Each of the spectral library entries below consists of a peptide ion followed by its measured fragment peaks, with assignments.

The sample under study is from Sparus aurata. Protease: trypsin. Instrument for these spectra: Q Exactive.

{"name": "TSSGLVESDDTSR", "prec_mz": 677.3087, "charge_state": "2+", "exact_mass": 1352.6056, "peaks": [[102.055, 13, "imm(E)"], [110.072, 9], [116.071, 12], [120.081, 15], [129.102, 28], [130.086, 24], [143.082, 8], [147.113, 16], [155.082, 12], [161.092, 21, "a2"], [171.076, 12, "b2-H2O"], [175.119, 13, "y1"], [189.087, 13, "b2"], [201.087, 9], [201.123, 20, "int VE-CO"], [229.119, 8, "int VE"], [240.134, 9, "int SGL-H2O"], [258.108, 13, "b3-H2O"], [258.144, 33, "int SGL"], [259.092, 9], [267.115, 8], [283.037, 8], [315.129, 23, "b4-H2O"], [363.198, 22, "y3"], [410.204, 8], [418.229, 21, "a5"], [428.213, 9, "b5-H2O"], [446.224, 8, "b5"], [478.225, 20, "y4"], [593.253, 13, "y5"], [680.283, 76, "y6"], [734.727, 9], [791.316, 23, "y7-H2O"], [809.326, 93, "y7"], [850.468, 10], [908.393, 100, "y8"], [1003.514, 8], [1021.470, 18, "y9"], [1078.497, 15, "y10"], [1312.524, 8]]}
Est. probability: 99%

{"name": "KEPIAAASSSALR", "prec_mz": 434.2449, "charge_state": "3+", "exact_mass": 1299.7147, "peaks": [[102.055, 8, "imm(E)"], [104.053, 6], [110.072, 8], [115.087, 8], [120.081, 100], [129.102, 23], [130.086, 5], [136.075, 18], [143.081, 6], [147.113, 12], [158.092, 6, "y1-NH3"], [159.076, 5], [173.128, 18], [175.118, 27, "y1"], [183.149, 11], [233.164, 47], [240.134, 5, "b2-H2O"], [244.165, 6], [258.144, 7, "b2"], [282.181, 7, "int PIA"], [329.181, 6], [343.106, 5], [349.700, 12], [359.240, 5, "y3"], [373.207, 9], [428.260, 6, "y4-H2O"], [446.272, 12, "y4"], [468.281, 7, "b4"], [477.224, 19], [533.303, 18, "y5"], [539.316, 18, "b5"], [588.257, 7], [601.307, 6], [606.265, 75], [610.354, 13, "b6"], [620.335, 21, "y6"], [665.312, 6], [691.371, 8, "y7"], [719.346, 7], [846.465, 11]]}
Est. probability: 99%